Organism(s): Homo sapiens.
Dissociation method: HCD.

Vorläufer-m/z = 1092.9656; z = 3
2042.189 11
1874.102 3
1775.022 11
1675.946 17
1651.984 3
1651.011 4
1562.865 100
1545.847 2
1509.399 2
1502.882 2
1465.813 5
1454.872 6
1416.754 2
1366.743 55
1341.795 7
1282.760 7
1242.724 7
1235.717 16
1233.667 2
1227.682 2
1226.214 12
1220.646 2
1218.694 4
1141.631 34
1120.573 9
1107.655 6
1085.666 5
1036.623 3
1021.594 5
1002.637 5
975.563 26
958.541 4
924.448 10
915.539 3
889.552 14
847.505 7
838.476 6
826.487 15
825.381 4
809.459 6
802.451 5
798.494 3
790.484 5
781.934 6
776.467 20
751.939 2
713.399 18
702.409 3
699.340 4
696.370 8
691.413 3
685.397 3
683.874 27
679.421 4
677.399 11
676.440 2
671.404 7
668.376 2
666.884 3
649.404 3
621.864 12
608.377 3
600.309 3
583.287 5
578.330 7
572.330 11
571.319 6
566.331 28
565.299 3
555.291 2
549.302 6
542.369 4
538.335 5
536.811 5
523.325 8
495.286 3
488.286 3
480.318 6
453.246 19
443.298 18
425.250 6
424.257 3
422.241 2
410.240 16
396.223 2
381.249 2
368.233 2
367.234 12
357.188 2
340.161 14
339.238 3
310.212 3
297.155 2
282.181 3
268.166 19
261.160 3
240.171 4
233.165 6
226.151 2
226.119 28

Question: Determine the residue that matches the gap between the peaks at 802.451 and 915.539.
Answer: The separation is 113.088, consistent with leucine or isoleucine (L/I) at residue mass 113.084.

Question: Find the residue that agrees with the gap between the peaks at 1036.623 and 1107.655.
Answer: gap=71.032; residue=alanine (A); residue mass=71.037

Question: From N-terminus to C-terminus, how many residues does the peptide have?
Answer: Its length is 30 residues.

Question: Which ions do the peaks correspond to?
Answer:
443.298  y4
542.369  y5 +V
671.404  y6 +E
802.451  y7 +M
915.539  y8 +I
1141.631  y10 +PE
571.319  y10^2
1366.743  y12 +PQ
683.874  y12^2
1465.813  y13 +V
1562.865  y14 +P
781.934  y14^2
1675.946  y15 +L
838.476  y15^2
1775.022  y16 +V
1874.102  y17 +V
2042.189  y19 +PA
1021.594  y19^2
1226.214  y23^2
1282.760  y24^2 +L
261.160  b2 +FL
600.309  b5 +PQN
713.399  b6 +I
826.487  b7 +L
1036.623  b9 +PL
1107.655  b10 +A
1235.717  b11 +Q
1502.882  b14 +PAV
1545.847  y14-NH3
583.287  b5-NH3
696.370  b6-NH3
809.459  b7-NH3
1218.694  b11-NH3
233.165  a2
798.494  a7
226.119  internal-PQ
268.166  internal-PAV
282.181  internal-PLA
297.155  internal-AQP
310.212  internal-VLP
340.161  internal-PQN
367.234  internal-PAVV
396.223  internal-QPAV
410.240  internal-PLAQ
422.241  internal-PVPQ
453.246  internal-LPQN
480.318  internal-PAVVL
565.299  internal-PQPEI
566.331  internal-PQNIL
578.330  internal-PLAQPA
699.340  internal-PEIMEV

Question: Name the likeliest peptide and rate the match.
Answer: FLPQNILPLAQPAVVLPVPQPEIMEVPKAK
ID confidence: 0.99